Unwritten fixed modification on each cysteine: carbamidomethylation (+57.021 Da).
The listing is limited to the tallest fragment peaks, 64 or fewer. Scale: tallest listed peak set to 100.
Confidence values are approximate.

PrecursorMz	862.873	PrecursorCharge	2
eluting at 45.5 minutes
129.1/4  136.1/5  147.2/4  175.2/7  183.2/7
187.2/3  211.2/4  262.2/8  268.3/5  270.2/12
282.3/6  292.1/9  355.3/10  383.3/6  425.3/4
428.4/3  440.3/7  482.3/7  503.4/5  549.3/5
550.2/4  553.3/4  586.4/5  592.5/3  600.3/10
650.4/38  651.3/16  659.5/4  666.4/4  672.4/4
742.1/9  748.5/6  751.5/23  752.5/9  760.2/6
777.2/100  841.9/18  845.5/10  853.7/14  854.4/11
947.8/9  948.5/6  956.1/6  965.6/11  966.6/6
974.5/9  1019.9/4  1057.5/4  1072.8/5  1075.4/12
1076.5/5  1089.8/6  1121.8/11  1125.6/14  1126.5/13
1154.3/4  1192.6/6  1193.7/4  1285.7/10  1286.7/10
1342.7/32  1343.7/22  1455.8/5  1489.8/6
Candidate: GDPLGCCDVTPAGYSR
How sure: 99%
Monoisotopic mass: 1723.7294 Da
Bonds covered: 13 of 15
Residues the ladder does not order: G1-D2, D8-V9
Ions assigned: 136.1 [imm(Y)] | 175.2 [y1] | 262.2 [y2] | 270.2 [b3] | 355.3 [a4] | 383.3 [b4] | 425.3 [y3] | 440.3 [b5] | 482.3 [y4] | 553.3 [y5] | 600.3 [b6] | 650.4 [y6] | 651.3 [y6 isotope] | 751.5 [y7] | 752.5 [y7 isotope] | 777.2 [y14++] | 948.5 [y9-NH3] | 965.6 [y9] | 966.6 [y9 isotope] | 974.5 [b9] | 1057.5 [b10-H2O] | 1075.4 [b10] | 1076.5 [b10 isotope] | 1125.6 [y10] | 1285.7 [y11] | 1286.7 [y11 isotope] | 1342.7 [y12] | 1343.7 [y12 isotope] | 1455.8 [y13]

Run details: The sample under study is from Arabidopsis thaliana. Sample conditions: material: seedlings; time: 10 days old. Digestion protease: trypsin. Instrument used: Orbitrap Fusion. MS2 resolution: low (0.5 m/z tolerance).